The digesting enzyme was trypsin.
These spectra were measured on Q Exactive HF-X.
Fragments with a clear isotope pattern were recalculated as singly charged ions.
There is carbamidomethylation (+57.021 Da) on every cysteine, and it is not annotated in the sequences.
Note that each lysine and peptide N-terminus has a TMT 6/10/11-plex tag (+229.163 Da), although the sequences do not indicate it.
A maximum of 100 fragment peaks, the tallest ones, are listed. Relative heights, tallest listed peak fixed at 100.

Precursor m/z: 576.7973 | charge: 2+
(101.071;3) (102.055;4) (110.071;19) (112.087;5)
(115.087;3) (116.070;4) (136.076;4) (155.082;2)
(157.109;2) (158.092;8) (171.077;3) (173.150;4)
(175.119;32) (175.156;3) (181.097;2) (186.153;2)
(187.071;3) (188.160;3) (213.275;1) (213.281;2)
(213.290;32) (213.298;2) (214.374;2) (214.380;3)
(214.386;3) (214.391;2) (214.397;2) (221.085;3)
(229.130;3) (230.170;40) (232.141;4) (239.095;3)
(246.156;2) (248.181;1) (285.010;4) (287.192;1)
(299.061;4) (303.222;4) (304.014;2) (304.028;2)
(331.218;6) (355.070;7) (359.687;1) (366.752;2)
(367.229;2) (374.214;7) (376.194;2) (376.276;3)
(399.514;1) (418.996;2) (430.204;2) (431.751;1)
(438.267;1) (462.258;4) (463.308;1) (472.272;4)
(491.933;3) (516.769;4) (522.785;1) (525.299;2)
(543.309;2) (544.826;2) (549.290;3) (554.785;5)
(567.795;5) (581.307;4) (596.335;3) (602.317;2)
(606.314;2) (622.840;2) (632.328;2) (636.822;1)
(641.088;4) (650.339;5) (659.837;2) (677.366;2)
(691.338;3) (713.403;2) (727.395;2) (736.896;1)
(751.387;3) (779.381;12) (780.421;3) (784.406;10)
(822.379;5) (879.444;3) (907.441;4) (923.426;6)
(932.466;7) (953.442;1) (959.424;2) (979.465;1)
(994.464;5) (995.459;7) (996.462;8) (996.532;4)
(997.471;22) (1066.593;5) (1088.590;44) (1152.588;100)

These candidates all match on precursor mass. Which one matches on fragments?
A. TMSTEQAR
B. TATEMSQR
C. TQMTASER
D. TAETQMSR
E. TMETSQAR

Option A.

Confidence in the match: 99%
Matched peaks:
175.119 → y1
246.156 → y2
374.214 → y3
691.338 → y6
822.379 → y7
331.218 → b1
462.258 → b2
549.290 → b3
650.339 → b4
779.381 → b5
907.441 → b6
157.109 → y1-H2O
158.092 → y1-NH3
229.130 → y2-NH3
632.328 → b4-H2O
303.222 → a1
751.387 → a5
879.444 → a6
567.795 → precursor-H2O 2+
1152.588 → precursor
101.071 → immonium Q
102.055 → immonium E
112.087 → immonium R-NH3
230.170 → whole tag